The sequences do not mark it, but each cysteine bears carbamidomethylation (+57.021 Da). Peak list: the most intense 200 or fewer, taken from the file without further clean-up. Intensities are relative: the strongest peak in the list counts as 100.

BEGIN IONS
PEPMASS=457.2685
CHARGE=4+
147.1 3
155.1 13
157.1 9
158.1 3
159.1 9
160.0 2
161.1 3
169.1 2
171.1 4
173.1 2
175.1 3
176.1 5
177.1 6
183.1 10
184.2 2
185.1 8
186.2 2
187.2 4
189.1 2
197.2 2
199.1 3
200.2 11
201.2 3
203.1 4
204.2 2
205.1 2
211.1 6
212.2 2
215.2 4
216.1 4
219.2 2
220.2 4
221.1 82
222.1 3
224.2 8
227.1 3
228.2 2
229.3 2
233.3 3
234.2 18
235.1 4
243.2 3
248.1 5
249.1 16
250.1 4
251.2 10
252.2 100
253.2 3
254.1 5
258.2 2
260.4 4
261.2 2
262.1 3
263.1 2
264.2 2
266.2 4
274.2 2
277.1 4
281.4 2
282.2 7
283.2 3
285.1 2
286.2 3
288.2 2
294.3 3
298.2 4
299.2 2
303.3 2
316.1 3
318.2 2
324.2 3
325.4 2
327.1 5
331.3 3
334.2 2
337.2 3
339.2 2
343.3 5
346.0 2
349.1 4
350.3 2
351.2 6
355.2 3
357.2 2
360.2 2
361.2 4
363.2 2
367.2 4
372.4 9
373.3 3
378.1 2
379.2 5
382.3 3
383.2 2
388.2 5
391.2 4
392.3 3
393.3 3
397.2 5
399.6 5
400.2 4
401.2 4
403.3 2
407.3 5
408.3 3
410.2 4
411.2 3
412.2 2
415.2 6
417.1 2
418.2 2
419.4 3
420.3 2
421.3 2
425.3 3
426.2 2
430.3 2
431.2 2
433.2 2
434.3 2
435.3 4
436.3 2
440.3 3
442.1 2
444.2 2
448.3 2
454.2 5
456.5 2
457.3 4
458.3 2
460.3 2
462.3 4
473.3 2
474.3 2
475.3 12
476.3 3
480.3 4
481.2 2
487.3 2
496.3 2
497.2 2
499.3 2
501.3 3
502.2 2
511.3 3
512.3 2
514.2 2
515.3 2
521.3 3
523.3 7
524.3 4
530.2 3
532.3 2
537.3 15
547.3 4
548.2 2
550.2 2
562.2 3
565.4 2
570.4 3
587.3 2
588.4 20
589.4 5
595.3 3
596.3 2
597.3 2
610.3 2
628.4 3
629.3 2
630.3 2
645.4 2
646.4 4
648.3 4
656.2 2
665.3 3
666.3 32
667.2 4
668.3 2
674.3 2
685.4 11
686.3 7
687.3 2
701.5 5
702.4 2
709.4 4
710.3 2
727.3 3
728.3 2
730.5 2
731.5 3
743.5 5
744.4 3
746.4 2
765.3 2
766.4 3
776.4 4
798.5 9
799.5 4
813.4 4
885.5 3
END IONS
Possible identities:
1. IK(+8.01)ELTSTCSPIISK(+8.01)PK(+8.01), probability 0.99
PTMs: a heavy SILAC label on K2, a heavy SILAC label on K14 and a heavy SILAC label on K16
Calculated monoisotopic mass: 1825.0445 Da
Matched intensity: 21%
Protein: Heat shock 70 kDa protein 4 (HSPA4, P34932)
Protein's organism: Homo sapiens
Neutral mass: 1825.045 Da
Residues whose order the peaks leave open: I1-E3, L4-S9
Ion assignments:
m/z 155.1: y1
m/z 234.2: y2-H2O
m/z 252.2: y2
m/z 379.2: b3
m/z 388.2: y3
m/z 475.3: y4
m/z 476.3: y4 13C
m/z 588.4: y5
m/z 589.4: y5 13C
m/z 701.5: y6
m/z 702.4: y6 13C
m/z 798.5: y7
m/z 799.5: y7 13C

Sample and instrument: Origin (species): Homo sapiens. Spectrometer: Orbitrap Fusion. MS2 resolution: low (0.5 m/z tolerance).